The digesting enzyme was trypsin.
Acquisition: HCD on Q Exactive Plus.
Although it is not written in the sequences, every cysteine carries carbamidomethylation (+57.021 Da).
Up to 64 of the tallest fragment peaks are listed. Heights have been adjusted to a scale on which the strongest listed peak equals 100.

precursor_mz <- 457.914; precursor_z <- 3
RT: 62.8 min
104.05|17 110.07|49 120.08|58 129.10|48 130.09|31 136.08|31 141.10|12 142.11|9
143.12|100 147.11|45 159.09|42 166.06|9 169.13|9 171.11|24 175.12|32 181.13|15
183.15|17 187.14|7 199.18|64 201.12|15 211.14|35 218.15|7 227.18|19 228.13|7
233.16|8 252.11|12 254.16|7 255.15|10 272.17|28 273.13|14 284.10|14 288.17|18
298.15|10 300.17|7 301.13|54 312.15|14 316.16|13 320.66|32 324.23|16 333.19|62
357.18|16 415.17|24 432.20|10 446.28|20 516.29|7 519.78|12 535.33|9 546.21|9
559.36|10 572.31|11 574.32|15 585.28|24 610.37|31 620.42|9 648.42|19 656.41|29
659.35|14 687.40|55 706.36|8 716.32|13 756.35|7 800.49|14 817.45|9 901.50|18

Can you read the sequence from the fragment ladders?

The precursor sits at m/z 457.914 with charge 3+, so the neutral mass is 1370.720 Da.

y ladder, starting at 19.018 for water plus a proton, read from the C-terminus:
y1 147.11: +128.09 = K
y2 333.19: +186.08 = W
y3 446.28: +113.09 = L/I
y4 559.36: +113.08 = L/I
y5 656.41: +97.05 = P
y7 901.50: +245.09 = maybe M + N; order not shown
Step from the last y ion to MH+: 470.23 = an unresolved gap

b ions, from the N-terminus, starting at a proton (1.007):
b2 171.11: +170.10 = maybe A + V, or G + L/I; order not shown
b 585.28: +414.17 = an unresolved gap
b 716.32: +131.04 = M

Joining the ladders at b 171.11 and y 901.50: 300.12 = maybe H + Y, or N + W; order not shown
Joining the ladders at b 585.28 and y 901.50: 114.05 = N

From these steps alone: <170.10><300.12>NMPLLWK. Any L could be I.

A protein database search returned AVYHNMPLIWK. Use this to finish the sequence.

Gap 170.10 -> AV (170.106)
Gap 300.12 -> YH (300.122)
The peptide's calculated mass is 1370.717 Da.

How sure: 99%
Fragment assignments:
y1 +K 147.11
y2 +W 333.19
y3 +I 446.28
y4 +L 559.36
y5 +P 656.41
y7 +NM 901.50
y8^2 +H 519.78
b2 +AV 171.11
b5 +YHN 585.28
b6 +M 716.32
y1-H2O 129.10
y1-NH3 130.09
b3-H2O 316.16
a2 143.12
internal PLI 324.23
internal YHN 415.17
internal YHNM 546.21
imm(M) 104.05
imm(H) 110.07
imm(Y) 136.08
imm(W) 159.09